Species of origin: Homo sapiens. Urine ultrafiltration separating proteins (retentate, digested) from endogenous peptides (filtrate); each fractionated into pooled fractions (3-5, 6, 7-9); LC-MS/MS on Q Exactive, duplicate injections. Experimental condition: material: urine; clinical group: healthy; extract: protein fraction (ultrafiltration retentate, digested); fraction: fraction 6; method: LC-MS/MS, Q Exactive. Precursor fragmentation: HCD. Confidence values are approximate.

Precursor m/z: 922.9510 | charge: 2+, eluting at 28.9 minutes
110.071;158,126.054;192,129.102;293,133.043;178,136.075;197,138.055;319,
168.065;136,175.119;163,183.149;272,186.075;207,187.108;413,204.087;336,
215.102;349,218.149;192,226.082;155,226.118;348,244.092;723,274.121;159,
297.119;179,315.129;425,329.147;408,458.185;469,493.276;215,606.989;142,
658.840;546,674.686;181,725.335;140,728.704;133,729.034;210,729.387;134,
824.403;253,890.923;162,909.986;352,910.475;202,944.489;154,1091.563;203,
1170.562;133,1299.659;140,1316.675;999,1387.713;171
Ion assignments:
  110.071 Imm-H
  129.102 y1-H2O+
  187.108 a2+
  215.102 b2+
  218.149 y2+
  226.082 internal NE-H2O
  226.118 internal PQ
  244.092 internal NE
  297.119 internal NEA-H2O
  315.129 internal NEA
  329.147 b3+
  458.185 b4+
  493.276 y4+
  658.840 y11++
  725.335 internal PQFSQH
  944.489 y8+
  1091.563 y9+
  1299.659 y11-NH3+
  1316.675 y11+
  1387.713 y12+
Candidates:
#1 DVNEAPQFSQHVFQAK | almost certain, 99%
PTMs: none | Molecular formula: C82H121N23O26 | Calculated mass: 1843.8853 Da | Error: +1.2 ppm | Explained intensity: 62% | From protein: Cadherin-17 (CDH17, Q12864) | Organism: Homo sapiens | Measured neutral mass: 1843.887 Da | Residues the ladder does not order: D1-V2, P6-Q7, S9-V12, F13-Q14, A15-K16